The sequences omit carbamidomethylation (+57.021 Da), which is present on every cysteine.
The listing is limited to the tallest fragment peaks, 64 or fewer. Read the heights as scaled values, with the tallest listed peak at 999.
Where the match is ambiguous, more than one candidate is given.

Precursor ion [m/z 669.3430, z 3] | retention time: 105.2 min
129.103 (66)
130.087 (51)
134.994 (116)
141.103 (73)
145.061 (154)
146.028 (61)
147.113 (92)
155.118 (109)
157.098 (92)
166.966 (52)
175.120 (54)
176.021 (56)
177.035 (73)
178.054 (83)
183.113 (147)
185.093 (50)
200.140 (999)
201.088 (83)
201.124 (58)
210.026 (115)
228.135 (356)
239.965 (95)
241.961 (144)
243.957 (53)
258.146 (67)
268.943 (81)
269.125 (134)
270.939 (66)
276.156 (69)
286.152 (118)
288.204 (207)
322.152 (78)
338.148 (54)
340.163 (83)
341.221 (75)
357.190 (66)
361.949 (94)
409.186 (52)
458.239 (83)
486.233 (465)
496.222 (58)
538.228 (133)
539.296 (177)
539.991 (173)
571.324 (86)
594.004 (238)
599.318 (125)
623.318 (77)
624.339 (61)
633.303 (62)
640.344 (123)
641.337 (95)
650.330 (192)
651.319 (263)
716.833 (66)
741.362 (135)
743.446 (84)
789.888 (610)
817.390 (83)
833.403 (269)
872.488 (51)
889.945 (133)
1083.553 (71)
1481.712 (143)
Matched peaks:
147.113: y1
276.156: y2
1083.553: y8
1481.712: y11
741.362: y11^2+
789.888: y12^2+
833.403: y13^2+
889.945: y14^2+
228.135: b2
341.221: b3
129.103: y1-H2O
130.087: y1-NH3
258.146: y2-H2O
200.140: a2
496.222: internal PPWD
Assignment: NIISPPWDFREFEVEK
Assignment confidence: 90%
Formula: C94H136N22O27
Theoretical neutral mass: 2004.9945 Da
Error: +6.3 ppm
Matched intensity: 37%
Protein's organism: Homo sapiens

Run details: Organism: Homo sapiens. Recorded for this sample: strain: HEK293; material: cells; method: affinity purification LC-MS/MS, Q Exactive. The enzyme used for digestion was trypsin. How were the ions fragmented? By HCD.